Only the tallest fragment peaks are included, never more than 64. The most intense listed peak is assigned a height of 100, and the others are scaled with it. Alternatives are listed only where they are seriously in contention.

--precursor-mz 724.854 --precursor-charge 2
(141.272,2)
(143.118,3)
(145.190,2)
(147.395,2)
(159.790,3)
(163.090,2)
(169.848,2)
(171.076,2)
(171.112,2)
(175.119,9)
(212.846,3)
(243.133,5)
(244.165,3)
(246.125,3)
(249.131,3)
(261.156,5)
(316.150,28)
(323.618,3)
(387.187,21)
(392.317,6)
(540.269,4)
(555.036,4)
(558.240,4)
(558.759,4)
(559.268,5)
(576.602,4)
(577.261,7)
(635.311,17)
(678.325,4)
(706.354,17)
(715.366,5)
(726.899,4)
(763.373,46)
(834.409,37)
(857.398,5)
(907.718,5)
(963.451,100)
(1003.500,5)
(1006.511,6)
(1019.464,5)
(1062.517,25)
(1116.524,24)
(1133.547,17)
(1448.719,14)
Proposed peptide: SDLAVEAGAPYAER
Probability correct: 99%
Elemental formula: C62H97N17O23
Monoisotopic mass: 1447.6943 Da
Backbone bonds with an ion: 8 of 13
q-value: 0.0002
Order taken from the database: S1-L3, P10-E13
Explained peaks:
internal AV-CO: 143.118
internal AV: 171.112
y1: 175.119
b3: 316.150
b4: 387.187
y5: 635.311
y6: 706.354
y7: 763.373
y8: 834.409
y9: 963.451
y10: 1062.517
y11-NH3: 1116.524
y11: 1133.547

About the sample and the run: Derived from Homo sapiens. Conditions of this sample: material: kidney glomeruli (laser-microdissected, FFPE biopsy); clinical group: primary focal segmental glomerulosclerosis. Enzyme used for proteolysis: trypsin. The measurements were made on Q Exactive.